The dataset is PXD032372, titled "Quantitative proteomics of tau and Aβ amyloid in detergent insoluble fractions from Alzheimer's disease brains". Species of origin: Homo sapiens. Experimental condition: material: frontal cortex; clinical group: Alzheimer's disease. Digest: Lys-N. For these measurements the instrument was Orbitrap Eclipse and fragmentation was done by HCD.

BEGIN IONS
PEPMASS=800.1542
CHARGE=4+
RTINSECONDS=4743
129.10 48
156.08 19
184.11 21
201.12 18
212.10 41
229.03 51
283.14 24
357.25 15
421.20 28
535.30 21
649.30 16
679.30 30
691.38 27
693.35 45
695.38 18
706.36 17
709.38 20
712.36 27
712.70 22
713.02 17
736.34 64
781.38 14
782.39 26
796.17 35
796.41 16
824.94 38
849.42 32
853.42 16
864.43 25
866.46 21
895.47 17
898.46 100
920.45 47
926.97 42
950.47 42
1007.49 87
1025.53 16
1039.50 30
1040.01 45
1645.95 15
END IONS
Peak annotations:
  156.08 y1 +H
  421.20 y3 +H[+57.0215]A
  649.30 y5 +DL
  736.34 y6 +S
  849.42 y7 +L
  920.45 y8 +A
  1007.49 y9 +S
  129.10 b2++ +KK
  824.94 b16++
  898.46 b17++ +M[+15.9949]
  693.35 b20+++ +PNA
  184.11 int. PN-CO
  201.12 int. LS
  212.10 int. PN
  283.14 int. PNA
Leading candidate: KKVADALTNAVAHVDDM[+15.9949]PNALSALSDLH[+57.0215]AH
Confidence: 35%
Precursor neutral mass: 3196.588 Da